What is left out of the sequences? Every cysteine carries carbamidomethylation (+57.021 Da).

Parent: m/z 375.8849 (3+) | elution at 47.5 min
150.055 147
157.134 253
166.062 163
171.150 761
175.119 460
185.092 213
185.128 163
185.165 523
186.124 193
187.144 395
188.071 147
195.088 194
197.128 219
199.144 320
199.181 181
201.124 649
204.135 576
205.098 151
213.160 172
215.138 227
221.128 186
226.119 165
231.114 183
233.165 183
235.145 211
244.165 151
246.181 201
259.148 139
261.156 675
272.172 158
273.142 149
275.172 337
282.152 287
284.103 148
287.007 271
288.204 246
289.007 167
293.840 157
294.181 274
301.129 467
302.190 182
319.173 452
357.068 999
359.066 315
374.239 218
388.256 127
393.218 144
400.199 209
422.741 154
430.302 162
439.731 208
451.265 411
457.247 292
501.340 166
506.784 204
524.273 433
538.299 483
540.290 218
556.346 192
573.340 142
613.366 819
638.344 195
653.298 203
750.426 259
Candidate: IVYHGPALAGK (prob. 99%)
Modified residues: none | Theoretical neutral mass: 1124.6342 Da | Error: -1.2 ppm | Matched intensity: 20% | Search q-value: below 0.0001 | Source protein: Gliding motility protein (mglA1, O67509) | Location: 14-24 | Taxon: Aquifex aeolicus | Precursor neutral mass: 1124.633 Da | Order taken from the database: P6-A7, G10-K11
Peak annotations:
a2: 185.17
y2-H2O: 186.12
y2: 204.14
b2: 213.16
y3: 275.17
y4: 388.26
y9++: 457.25
y10++: 506.78
y6: 556.35
y7: 613.37
y8: 750.43

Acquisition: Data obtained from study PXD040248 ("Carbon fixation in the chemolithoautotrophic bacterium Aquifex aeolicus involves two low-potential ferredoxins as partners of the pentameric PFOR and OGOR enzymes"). The biological material was derived from Aquifex aeolicus. Digestion was done with trypsin. The peptide ions were fragmented by HCD; the mass spectrometer was Q Exactive.